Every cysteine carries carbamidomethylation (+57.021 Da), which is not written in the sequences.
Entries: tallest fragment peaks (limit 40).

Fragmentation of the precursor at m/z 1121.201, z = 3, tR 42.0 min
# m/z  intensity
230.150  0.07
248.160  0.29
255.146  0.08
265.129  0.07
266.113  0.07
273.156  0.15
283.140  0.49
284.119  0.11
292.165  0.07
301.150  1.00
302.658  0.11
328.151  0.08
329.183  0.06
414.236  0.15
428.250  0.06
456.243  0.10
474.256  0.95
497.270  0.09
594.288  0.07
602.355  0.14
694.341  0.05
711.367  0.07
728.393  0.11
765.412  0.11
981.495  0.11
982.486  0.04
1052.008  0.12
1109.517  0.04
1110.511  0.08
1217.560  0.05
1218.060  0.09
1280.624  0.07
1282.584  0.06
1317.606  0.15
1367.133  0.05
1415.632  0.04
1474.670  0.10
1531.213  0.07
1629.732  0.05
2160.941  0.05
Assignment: NSVLTNVAETDDGRFFWEGLESEYKPETK, 99%
Mods: none | Calculated monoisotopic mass: 3360.5786 Da | Order not shown by the fragments: N1-V3, T5-N6, A8-E9, T10-D11, G13-E18, G19-L20, S22-E23, P26-E27, T28-K29
Peak labels: {"y2-H2O+": 230.150, "y2+": 248.160, "a3+": 273.156, "b3-H2O+": 283.140, "b3-NH3+": 284.119, "internal YK": 292.165, "b3+": 301.150, "internal PET": 328.151, "internal LTN": 329.183, "b4+": 414.236, "internal VLTN": 428.250, "y4-H2O+": 456.243, "y4+": 474.256, "b5-H2O+": 497.270, "y5+": 602.355, "b7-NH3+": 711.367, "b7+": 728.393, "y6+": 765.412, "y8+": 981.495, "y17++": 1052.008, "y18++": 1109.517, "y9+": 1110.511, "y20++": 1217.560, "y20++ isotope": 1218.060, "y11+": 1280.624, "y22++": 1317.606, "y23++": 1367.133, "y24-NH3++": 1415.632, "y25++": 1474.670, "y26++": 1531.213}

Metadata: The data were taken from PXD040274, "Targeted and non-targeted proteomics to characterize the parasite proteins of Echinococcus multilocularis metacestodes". Sample source (organism): Echinococcus multilocularis. The sample: material: metacestode vesicle tissue; method: nanoLC C18, Q Exactive, data-dependent label-free. Proteolysis was carried out with trypsin. The peptide ions were fragmented by HCD.